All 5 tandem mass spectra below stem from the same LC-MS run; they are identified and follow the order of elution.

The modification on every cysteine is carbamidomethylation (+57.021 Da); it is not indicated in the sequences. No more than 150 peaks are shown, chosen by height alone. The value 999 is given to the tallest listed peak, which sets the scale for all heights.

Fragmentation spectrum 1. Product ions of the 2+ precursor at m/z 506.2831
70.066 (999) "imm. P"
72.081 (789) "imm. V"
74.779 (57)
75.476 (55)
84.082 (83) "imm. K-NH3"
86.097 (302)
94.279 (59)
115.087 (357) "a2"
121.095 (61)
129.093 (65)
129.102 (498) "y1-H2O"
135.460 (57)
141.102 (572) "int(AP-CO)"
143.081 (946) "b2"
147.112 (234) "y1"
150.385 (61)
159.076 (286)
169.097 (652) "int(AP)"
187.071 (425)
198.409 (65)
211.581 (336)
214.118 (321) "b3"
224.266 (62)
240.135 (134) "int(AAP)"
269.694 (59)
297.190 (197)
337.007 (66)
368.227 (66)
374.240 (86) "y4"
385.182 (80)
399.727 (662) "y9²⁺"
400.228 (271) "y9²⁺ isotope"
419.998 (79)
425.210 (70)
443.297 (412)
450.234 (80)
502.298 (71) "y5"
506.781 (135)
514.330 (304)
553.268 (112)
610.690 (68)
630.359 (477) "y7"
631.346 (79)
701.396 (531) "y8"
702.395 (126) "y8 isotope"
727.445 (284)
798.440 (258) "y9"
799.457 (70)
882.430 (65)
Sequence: AAAPAGAQGAVK
Conf.: almost certain

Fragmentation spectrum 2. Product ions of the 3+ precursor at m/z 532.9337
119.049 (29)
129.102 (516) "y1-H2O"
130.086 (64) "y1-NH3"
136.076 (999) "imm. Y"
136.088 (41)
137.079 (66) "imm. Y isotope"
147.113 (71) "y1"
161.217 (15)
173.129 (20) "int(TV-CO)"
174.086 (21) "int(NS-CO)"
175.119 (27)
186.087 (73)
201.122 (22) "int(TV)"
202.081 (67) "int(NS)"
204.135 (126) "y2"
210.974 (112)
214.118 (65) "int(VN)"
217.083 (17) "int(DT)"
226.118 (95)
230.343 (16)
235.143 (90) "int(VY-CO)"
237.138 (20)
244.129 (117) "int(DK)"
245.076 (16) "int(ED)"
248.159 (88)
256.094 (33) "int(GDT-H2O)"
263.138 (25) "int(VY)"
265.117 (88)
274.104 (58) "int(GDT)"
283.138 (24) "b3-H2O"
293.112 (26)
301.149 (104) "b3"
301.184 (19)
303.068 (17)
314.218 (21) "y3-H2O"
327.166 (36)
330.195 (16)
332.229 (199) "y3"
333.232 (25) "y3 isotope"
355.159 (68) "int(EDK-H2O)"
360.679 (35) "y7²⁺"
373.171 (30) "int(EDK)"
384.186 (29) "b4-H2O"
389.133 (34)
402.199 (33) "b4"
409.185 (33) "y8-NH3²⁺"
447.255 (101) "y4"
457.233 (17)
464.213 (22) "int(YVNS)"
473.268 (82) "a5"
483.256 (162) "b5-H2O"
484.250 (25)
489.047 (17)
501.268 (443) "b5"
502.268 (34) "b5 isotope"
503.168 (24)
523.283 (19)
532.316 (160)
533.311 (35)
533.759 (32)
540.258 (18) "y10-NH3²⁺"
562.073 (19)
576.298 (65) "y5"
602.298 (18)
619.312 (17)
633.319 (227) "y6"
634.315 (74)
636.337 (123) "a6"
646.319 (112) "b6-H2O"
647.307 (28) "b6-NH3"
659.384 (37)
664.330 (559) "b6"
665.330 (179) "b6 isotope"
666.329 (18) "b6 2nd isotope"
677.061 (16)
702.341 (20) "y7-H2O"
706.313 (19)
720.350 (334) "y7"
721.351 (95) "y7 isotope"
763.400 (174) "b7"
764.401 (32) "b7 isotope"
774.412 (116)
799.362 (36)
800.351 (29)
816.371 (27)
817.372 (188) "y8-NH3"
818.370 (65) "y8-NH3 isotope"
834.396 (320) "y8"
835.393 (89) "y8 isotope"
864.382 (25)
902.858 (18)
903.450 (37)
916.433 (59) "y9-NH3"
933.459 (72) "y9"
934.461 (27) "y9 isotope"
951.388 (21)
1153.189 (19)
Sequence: KGDTVYVNSGEDKGK
Conf.: almost certain

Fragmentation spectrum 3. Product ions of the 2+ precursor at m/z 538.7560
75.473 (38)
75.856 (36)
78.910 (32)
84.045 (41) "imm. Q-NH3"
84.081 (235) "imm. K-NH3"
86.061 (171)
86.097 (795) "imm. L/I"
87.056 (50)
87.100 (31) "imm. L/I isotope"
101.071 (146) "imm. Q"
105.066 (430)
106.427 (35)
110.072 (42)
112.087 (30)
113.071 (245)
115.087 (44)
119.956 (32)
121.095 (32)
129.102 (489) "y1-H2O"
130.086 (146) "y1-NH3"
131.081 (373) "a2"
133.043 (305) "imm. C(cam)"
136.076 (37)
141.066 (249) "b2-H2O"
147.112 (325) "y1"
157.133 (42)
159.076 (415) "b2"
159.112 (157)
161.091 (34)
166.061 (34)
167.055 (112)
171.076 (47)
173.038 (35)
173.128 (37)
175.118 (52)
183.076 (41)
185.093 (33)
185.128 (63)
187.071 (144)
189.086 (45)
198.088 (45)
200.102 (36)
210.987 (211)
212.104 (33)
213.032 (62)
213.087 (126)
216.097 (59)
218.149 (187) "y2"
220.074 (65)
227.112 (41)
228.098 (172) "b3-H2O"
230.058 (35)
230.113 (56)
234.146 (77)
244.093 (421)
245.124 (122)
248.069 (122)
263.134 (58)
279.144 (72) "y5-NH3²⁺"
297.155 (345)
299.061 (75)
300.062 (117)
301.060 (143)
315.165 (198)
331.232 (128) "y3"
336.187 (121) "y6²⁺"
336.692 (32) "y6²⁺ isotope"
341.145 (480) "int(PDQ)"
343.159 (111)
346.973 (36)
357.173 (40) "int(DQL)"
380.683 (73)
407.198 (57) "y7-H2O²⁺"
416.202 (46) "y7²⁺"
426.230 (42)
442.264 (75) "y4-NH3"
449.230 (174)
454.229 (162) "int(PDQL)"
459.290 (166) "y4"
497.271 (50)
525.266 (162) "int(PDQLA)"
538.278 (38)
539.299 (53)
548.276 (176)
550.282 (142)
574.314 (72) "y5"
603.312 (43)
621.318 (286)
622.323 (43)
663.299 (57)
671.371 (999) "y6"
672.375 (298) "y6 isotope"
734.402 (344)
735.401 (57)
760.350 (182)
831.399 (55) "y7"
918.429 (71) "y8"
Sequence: GTSCPDQLAK
Conf.: almost certain

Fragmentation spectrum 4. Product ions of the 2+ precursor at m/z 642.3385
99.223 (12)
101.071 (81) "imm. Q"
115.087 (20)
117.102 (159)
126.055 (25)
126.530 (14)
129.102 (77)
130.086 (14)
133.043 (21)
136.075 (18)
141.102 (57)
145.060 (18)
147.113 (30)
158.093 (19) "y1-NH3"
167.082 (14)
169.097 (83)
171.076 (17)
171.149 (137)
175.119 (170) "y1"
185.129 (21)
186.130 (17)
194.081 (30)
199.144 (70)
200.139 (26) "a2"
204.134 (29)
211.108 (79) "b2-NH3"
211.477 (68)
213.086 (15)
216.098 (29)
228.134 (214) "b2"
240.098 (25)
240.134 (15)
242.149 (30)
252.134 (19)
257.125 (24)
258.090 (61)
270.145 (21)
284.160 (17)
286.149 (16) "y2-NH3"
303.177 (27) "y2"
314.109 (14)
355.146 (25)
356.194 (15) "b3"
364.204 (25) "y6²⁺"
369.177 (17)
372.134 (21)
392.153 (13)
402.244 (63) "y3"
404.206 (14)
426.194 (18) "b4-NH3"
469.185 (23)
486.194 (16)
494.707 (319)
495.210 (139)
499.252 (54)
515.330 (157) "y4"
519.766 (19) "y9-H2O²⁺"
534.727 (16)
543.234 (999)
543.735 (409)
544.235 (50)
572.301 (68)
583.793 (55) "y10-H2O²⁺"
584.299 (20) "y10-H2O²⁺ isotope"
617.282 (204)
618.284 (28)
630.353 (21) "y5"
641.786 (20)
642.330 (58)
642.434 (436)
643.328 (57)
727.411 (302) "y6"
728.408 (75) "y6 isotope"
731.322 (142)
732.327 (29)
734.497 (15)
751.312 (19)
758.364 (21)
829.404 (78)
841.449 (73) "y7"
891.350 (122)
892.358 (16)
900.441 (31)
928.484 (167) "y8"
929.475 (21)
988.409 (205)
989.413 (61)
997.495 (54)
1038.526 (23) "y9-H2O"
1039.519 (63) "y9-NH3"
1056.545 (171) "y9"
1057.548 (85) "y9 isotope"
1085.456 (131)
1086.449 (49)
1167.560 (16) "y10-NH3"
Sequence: VQQSNPDIVQR
Conf.: almost certain

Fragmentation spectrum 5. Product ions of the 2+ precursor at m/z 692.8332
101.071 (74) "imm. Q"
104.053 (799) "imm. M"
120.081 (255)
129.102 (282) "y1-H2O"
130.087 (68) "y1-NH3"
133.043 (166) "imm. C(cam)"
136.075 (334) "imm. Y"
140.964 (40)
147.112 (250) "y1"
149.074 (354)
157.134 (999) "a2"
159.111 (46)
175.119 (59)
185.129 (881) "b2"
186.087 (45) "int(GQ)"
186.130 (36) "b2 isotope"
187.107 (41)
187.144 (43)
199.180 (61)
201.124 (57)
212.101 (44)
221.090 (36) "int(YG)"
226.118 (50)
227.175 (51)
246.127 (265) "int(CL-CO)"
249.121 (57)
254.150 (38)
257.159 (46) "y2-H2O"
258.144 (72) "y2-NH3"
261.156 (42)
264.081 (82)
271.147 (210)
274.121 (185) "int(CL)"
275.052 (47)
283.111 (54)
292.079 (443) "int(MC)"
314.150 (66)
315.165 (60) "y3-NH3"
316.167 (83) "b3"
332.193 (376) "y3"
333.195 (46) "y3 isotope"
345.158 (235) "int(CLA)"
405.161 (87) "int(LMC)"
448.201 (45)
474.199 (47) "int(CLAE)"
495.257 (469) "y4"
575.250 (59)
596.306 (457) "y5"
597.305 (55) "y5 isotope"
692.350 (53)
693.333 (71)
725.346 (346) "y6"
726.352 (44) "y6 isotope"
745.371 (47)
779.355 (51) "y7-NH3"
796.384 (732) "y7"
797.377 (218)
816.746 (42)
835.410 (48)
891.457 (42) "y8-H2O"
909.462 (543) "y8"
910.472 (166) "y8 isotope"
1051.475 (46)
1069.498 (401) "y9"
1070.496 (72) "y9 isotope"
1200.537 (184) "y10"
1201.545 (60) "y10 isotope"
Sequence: ALMCLAETYGQK
Conf.: almost certain

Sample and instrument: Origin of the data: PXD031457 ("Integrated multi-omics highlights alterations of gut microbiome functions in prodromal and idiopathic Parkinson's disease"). Sample details: organism: human gut metagenome; material: feces; clinical group: idiopathic REM sleep behaviour disorder. Digestion of the proteins employed trypsin. Spectra were acquired on Q Exactive HF.